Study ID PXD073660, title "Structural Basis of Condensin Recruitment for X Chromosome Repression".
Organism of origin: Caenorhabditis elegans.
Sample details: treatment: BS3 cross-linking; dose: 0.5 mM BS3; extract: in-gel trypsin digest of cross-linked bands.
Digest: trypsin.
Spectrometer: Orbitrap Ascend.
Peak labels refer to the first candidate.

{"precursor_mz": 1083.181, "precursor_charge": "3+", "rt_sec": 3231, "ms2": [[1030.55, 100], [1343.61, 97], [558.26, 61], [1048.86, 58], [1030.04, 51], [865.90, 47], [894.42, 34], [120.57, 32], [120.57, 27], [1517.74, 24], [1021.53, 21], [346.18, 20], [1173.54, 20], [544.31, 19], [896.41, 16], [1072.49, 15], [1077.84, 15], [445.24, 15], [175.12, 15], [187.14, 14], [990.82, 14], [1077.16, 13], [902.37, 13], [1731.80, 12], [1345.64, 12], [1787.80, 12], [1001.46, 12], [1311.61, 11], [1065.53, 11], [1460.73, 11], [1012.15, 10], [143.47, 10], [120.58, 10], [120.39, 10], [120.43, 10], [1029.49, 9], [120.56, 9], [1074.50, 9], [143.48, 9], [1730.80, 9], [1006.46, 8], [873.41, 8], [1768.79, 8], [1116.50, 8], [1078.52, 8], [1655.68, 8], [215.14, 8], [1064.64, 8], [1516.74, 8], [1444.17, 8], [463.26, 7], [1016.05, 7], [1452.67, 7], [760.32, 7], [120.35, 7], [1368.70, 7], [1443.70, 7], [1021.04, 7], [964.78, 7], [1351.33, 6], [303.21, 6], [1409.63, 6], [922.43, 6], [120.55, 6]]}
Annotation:
mz,ion
1343.61,y24^2
865.90,y14^2
1517.74,b15
1173.54,y21^2
544.31,b5-18
1072.49,y19^2
445.24,b4-18
175.12,y1
187.14,a2
902.37,y7
1731.80,y14+i
1311.61,y24-64^2
1730.80,y14
215.14,b2
463.26,b4
303.21,y2
Putative IDs:
1. TIFTVPQDTTPGATSNDLHHLVSVM[+15.9949]C[+47.9847]DKR	35%
Precursor neutral mass: 3246.521 Da